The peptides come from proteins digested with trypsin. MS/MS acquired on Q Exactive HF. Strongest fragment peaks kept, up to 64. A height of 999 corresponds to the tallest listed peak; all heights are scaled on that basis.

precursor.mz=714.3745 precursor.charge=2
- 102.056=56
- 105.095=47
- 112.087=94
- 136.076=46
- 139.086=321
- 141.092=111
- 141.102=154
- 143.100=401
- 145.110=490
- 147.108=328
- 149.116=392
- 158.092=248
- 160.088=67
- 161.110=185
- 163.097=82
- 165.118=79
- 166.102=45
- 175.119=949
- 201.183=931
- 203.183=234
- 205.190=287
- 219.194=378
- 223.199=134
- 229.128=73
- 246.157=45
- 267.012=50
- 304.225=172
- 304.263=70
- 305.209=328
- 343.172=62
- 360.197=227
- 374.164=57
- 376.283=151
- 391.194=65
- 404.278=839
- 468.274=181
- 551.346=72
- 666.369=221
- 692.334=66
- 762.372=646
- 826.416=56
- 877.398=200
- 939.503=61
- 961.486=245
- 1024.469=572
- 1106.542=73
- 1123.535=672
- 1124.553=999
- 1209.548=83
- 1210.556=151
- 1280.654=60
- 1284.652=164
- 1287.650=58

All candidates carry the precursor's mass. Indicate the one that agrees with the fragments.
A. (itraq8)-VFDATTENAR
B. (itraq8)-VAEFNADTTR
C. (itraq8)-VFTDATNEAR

It's A: (itraq8)-VFDATTENAR.

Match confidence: secure
Peaks accounted for: 175.119 (y1) | 246.157 (y2) | 360.197 (y3) | 762.372 (y7) | 877.398 (y8) | 1024.469 (y9) | 404.278 (b1) | 551.346 (b2) | 666.369 (b3) | 939.503 (b6) | 158.092 (y1-NH3) | 229.128 (y2-NH3) | 343.172 (y3-NH3) | 376.283 (a1) | 102.056 (E immonium) | 112.087 (R-NH3 immonium) | 305.209 (tag ion)